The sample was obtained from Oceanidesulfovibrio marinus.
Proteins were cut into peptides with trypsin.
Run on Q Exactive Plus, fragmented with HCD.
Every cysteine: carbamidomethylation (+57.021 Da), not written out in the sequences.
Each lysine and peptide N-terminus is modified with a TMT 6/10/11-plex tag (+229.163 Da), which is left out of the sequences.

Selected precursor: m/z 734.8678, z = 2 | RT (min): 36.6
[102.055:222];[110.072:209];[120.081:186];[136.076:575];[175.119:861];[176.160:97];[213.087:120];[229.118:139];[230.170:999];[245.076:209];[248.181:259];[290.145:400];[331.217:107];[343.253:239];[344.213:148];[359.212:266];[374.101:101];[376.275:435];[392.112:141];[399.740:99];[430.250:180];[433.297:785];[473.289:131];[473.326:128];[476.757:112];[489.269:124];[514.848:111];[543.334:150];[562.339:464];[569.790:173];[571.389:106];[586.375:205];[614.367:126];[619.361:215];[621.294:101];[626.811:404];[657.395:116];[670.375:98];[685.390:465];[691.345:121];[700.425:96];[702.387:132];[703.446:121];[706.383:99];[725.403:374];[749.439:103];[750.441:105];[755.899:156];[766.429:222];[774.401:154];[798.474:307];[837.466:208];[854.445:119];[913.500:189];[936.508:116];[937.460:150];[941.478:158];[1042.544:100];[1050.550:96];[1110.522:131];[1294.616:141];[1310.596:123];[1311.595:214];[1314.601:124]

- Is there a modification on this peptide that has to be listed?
  No, none.

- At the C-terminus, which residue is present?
  R, that is, arginine.

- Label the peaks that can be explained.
  175.119 [y1], 290.145 [y2], 1110.522 [y9], 359.212 [b1], 430.250 [b2], 543.334 [b3], 614.367 [b4], 774.401 [b5], 937.460 [b6], 1050.550 [b7], 1294.616 [b9], 331.217 [a1], 586.375 [a4], 102.055 [immonium E], 136.076 [immonium Y], 230.170 [tag ion]

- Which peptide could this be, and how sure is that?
  EALACYLEDR - 99%
Likely co-fragmented peptide: AMGPVIDEM[Oxidation]ASEYEGK, charge 3, m/z 734.37; its peaks: 376.275 [y1], 433.297 [y2], 489.269 [b3], 562.339 [y3], 685.390 [b5], 725.403 [y4], 798.474 [b6], 854.445 [y5], 913.500 [b7], 941.478 [y6], 1042.544 [b8]